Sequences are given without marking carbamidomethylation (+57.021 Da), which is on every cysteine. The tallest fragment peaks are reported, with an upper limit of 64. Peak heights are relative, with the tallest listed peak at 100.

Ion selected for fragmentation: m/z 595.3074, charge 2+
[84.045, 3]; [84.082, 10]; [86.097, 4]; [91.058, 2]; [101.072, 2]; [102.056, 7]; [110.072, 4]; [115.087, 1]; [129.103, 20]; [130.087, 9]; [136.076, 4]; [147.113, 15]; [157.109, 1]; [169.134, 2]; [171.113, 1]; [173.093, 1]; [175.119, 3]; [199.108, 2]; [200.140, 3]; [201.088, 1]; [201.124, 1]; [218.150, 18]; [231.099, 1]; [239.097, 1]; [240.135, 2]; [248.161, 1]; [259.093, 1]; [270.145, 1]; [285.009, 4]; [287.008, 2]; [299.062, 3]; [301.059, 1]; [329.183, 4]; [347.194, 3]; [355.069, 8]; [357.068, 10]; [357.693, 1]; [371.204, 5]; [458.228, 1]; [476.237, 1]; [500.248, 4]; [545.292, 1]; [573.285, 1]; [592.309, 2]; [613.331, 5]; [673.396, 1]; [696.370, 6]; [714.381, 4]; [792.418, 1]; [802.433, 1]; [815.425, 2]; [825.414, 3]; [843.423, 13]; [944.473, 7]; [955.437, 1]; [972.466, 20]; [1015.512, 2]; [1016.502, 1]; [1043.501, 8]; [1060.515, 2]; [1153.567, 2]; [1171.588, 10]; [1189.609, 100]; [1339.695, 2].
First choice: RVDELTEEAK (high)
Modifications: none | Molecular formula: C49H84N14O20 | Calculated monoisotopic mass: 1188.5986 Da | Precursor mass error: +1.4 ppm | Share of listed intensity explained: 77% | Organism: Sordaria macrospora | Order not shown by the fragments: R1-D3
Fragment ions: 84.045 is imm. E-H2O | 84.082 is imm. K-NH3 | 86.097 is imm. L/I | 102.056 is imm. E | 129.103 is y1-H2O | 130.087 is y1-NH3 | 147.113 is y1 | 200.140 is y2-H2O | 201.124 is y2-NH3 | 218.150 is y2 | 329.183 is y3-H2O | 347.194 is y3 | 357.693 is b6^2 | 371.204 is b3 | 458.228 is y4-H2O | 476.237 is y4 | 500.248 is b4 | 613.331 is b5 | 696.370 is b6-H2O | 714.381 is b6 | 815.425 is a7 | 825.414 is b7-H2O | 843.423 is b7 | 944.473 is a8 | 955.437 is b8-NH3 | 972.466 is b8 | 1015.512 is a9 | 1043.501 is b9 | 1189.609 is parent

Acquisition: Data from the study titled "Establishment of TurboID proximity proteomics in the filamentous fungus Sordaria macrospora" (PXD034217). Sample source (organism): Sordaria macrospora. Conditions of this sample: material: mycelium; medium: Sordaria Westergaard's medium with 50 nM biotin and 40 mg/L arginine; time: 4 days growth; treatment: biotin boost 10 µM, 30 min; extract: biotin affinity purification (Strep-Tactin). Digest: trypsin. Measured on Q Exactive HF. Fragment peaks have been charge-reduced to 1+ wherever their charge could be determined.